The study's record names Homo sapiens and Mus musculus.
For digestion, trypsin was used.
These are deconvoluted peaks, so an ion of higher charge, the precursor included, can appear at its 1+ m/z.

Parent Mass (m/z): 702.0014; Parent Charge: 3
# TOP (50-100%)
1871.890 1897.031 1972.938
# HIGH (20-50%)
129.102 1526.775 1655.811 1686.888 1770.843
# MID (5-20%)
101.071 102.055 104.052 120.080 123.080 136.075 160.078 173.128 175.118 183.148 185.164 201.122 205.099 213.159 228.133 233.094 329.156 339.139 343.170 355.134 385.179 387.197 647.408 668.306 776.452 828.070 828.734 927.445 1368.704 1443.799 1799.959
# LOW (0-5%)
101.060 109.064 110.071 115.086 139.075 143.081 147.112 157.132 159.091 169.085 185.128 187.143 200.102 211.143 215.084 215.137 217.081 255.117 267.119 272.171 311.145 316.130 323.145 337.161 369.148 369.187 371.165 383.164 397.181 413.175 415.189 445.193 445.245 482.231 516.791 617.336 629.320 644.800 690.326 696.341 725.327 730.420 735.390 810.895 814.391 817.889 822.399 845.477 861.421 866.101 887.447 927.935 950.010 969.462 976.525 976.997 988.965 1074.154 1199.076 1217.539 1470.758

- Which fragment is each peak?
  102.055 -> Imm-E, 104.052 -> Imm-M, 120.080 -> Imm-F, 136.075 -> Imm-Y, 159.091 -> Imm-W, 175.118 -> y1, 205.099 -> a2, 215.084 -> b2-H2O, 217.081 -> int(TD), 233.094 -> b2, 316.130 -> b3-H2O, 482.231 -> y4, 668.306 -> y5, 735.390 -> y13 2+, 927.445 -> y17-H2O 2+, 927.935 -> b17-H2O 2+, 1368.704 -> y12, 1526.775 -> y14, 1655.811 -> y15, 1770.843 -> y16, 1871.890 -> y17, 1972.938 -> y18

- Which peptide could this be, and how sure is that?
  MTTDEGTGGRGFLLWYSGR
ID confidence: very strong
Close rivals: none found

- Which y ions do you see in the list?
  y1, y4, y5, y12, y13, y14, y15, y16, y17 and y18.

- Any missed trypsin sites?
  1, C-terminal to R10.